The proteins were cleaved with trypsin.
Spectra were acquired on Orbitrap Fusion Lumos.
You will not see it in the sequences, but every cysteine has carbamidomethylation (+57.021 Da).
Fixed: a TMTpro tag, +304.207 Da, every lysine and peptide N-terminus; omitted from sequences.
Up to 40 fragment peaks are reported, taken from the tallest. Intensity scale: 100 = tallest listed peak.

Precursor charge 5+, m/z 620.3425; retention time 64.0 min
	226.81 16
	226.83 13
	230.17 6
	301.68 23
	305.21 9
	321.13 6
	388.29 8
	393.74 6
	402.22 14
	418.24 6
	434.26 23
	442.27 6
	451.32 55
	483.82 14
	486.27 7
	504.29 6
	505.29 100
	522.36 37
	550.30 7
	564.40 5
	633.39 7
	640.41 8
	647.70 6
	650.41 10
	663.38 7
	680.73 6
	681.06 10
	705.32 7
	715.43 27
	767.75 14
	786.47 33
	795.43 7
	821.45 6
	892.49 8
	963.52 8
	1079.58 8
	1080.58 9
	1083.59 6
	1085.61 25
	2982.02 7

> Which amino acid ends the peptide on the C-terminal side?
Residue: lysine (K).

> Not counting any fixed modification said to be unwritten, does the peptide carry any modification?
Yes. Modification list: oxidation on M14 and oxidation on M16.

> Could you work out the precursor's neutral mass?
Neutral mass: 3096.676 Da; formula: (m/z − 1.00728) × 5.

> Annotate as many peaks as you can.
451.32 [y1 +K], 522.36 [y2 +A], 650.41 [y3 +Q], 434.26 [b1 +E], 505.29 [b2 +A], 715.43 [b4 +PL], 786.47 [b5 +A], 647.70 [b12+++], 680.73 [b13+++ +V], 767.75 [b15+++ +M(+15.99)N], 633.39 [y3-NH3], 305.21 [whole tag], 681.06 [b13+++ isotope]

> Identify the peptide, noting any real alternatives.
EAPLAIELDHDKVM(+15.99)NM(+15.99)QAK - 99%

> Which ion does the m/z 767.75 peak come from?
At m/z 767.75: b15+++, corresponding to the first 15 residues (EAPLAIELDHDKVMN), charge 3+.

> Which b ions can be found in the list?
b1, b2, b4, b5, b12, b13 and b15.